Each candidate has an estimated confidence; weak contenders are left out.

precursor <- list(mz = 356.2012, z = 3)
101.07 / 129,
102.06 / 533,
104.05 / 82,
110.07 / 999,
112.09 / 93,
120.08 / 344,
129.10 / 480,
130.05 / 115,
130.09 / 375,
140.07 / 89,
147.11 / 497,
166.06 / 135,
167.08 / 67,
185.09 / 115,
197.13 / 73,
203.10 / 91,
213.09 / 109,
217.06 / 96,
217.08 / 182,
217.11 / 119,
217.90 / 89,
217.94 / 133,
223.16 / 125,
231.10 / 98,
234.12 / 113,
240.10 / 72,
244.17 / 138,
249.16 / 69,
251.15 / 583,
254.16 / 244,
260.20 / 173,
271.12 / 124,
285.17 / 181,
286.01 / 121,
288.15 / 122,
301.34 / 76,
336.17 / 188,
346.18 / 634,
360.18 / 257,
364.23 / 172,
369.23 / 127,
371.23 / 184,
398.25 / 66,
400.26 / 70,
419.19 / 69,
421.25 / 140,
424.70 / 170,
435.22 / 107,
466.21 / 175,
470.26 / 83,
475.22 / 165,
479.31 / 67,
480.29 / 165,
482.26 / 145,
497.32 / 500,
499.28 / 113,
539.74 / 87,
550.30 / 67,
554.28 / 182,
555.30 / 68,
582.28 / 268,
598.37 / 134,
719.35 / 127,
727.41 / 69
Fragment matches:
- y1 +K, 147.11
- y2 +L, 260.20
- b2 +IH, 251.15
- b3 +L, 364.23
- b4 +G, 421.25
- b5 +E, 550.30
- y1-H2O, 129.10
- y1-NH3, 130.09
- y3-NH3, 371.23
- y4-H2O, 499.28
- a2, 223.16
- immonium Q, 101.07
- immonium E, 102.06
- immonium H, 110.07
Match: IHLGEEQLK
ID confidence: confident
Close rivals: none in contention
Error: -0.1 ppm; Share of listed intensity explained: 39%; From protein: Protein Shroom2 (Shroom2, A2ALU4); Residues: 1461-1469; Precursor neutral mass: 1065.582 Da; Residues whose order the peaks leave open: I1-H2, E6-Q7

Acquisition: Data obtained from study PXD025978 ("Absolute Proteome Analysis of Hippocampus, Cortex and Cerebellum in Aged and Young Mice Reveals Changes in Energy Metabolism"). Taxon: Mus musculus. Experimental condition: strain: C57BL/10J; extract: SDS lysate, MED FASP LysC and trypsin digest. Cleaved with trypsin. The mass spectrometer used was Q Exactive HF, with HCD as the fragmentation method.